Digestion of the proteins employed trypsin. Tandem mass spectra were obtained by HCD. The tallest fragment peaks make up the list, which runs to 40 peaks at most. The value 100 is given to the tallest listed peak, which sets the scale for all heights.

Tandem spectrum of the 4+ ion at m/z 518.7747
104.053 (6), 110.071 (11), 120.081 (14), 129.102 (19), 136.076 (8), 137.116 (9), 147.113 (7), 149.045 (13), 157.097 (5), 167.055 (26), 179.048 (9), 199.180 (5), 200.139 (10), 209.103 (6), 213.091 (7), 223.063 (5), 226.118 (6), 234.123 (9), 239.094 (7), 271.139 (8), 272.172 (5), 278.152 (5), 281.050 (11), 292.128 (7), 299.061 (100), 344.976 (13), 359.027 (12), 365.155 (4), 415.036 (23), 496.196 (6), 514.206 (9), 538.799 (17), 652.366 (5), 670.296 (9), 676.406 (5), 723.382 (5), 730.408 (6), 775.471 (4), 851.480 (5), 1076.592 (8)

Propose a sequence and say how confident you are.
AHSSMVGVNLPQKAGGFLMK - 0.99

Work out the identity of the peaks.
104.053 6 imm. M
110.071 11 imm. H
120.081 14 imm. F
129.102 19 y1-H2O
136.076 8 n/a
137.116 9 n/a
147.113 7 y1
149.045 13 n/a
157.097 5 n/a
167.055 26 n/a
179.048 9 n/a
199.180 5 n/a
200.139 10 n/a
209.103 6 b2
213.091 7 n/a
223.063 5 n/a
226.118 6 n/a
234.123 9 n/a
239.094 7 n/a
271.139 8 GVN internal
272.172 5 n/a
278.152 5 y2
281.050 11 n/a
292.128 7 n/a
299.061 100 n/a
344.976 13 n/a
359.027 12 n/a
365.155 4 b4-H2O
415.036 23 n/a
496.196 6 b5-H2O
514.206 9 b5
538.799 17 y10 2+
652.366 5 y12 2+
670.296 9 b7
676.406 5 n/a
723.382 5 y7
730.408 6 y14 2+
775.471 4 n/a
851.480 5 y8
1076.592 8 y10

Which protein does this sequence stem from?
Phosphoglycerate kinase 1 (PGK1, P00558), residues 172 to 191.

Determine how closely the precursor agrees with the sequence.
Calculation gives m/z 518.7749, hence an error of -0.5 ppm.